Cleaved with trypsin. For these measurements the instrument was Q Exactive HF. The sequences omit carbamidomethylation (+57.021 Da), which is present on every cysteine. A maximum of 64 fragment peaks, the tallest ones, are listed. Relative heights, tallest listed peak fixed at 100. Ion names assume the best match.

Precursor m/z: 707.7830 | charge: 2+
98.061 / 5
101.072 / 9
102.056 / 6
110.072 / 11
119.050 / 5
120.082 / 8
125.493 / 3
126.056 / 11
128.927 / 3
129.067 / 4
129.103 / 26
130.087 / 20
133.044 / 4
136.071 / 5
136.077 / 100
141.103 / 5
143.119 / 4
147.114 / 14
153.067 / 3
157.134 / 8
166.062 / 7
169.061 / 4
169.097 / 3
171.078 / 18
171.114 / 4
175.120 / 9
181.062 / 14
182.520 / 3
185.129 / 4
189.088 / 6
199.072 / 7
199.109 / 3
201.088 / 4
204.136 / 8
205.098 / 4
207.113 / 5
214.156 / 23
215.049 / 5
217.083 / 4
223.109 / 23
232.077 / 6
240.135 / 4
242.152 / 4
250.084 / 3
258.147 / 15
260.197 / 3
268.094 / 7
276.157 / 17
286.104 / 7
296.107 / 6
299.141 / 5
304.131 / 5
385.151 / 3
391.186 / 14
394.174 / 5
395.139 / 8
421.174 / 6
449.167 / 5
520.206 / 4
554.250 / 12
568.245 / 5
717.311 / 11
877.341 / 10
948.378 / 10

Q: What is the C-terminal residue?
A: It is lysine (K).

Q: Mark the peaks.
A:
147.11 y1
276.16 y2
391.19 y3
554.25 y4
717.31 y5
877.34 y6
948.38 y7
217.08 b2
129.10 y1-H2O
130.09 y1-NH3
258.15 y2-H2O
199.07 b2-H2O
286.10 b3-H2O
449.17 b4-H2O
520.21 b5-H2O
102.06 a1
189.09 a2
232.08 int. AC
395.14 int. YAC
133.04 imm(C(cam))
136.08 imm(Y)

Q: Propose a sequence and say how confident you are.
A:
1. ESSYACYYDEK (prob. 99%)

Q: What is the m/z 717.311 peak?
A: m/z 717.311 represents y5, namely the last 5 residues (YYDEK), charge 1+.

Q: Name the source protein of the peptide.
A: Legumain (LGMN, Q99538), residues 214 to 224.